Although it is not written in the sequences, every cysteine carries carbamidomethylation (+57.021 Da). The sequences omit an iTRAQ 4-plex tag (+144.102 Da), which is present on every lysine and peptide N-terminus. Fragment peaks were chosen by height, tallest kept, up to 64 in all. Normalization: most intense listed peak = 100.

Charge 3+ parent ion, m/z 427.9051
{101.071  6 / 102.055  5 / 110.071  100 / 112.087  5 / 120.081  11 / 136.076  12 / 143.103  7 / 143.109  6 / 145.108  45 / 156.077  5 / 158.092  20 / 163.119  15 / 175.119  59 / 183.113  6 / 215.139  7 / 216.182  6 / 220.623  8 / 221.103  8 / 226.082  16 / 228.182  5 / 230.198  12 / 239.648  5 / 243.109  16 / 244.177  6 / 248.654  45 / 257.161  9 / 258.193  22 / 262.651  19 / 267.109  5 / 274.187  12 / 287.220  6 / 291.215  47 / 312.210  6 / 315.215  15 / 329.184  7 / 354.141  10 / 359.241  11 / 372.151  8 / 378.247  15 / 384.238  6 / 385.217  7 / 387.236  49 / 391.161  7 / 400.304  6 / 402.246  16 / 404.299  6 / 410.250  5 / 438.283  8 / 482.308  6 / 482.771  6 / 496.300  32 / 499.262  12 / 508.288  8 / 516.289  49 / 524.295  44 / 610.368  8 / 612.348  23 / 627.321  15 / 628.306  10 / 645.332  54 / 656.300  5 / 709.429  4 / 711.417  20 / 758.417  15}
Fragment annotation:
110.071,imm H
175.119,y1
645.332,y5
516.289,y4
387.236,b2
145.108,tag ion
524.295,b3
496.300,a3
258.193,b1
158.092,y1-NH3
262.651,b3 2+
243.109,internal-NQ
402.246,y3
758.417,y6
627.321,y5-H2O
274.187,y2
499.262,y4-NH3
230.198,a1
359.241,a2
628.306,y5-NH3
354.141,internal-ENQ-H2O
257.161,y2-NH3
372.151,internal-ENQ
385.217,y3-NH3
384.238,y3-H2O
101.071,imm Q
102.055,imm E
112.087,imm R-NH3
267.109,internal-EH
Ranked matches:
* LEHLENQVR - almost certain, 99%
PTMs: only the fixed ones | Mass error: -1.9 ppm | Matched intensity: 64% | Bond coverage: 8 of 8 | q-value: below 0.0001 | Protein match: BRI3-binding protein (Bri3bp, Q8BXV2) | Residues: 226-234 | Organism: Mus musculus

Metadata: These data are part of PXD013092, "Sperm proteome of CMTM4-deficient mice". The sample was prepared from Mus musculus. Sample conditions: material: sperm; itraq mix: Cmtm4 knockout and wild type. The enzyme used for digestion was trypsin. Mass spectrometer used: Q Exactive.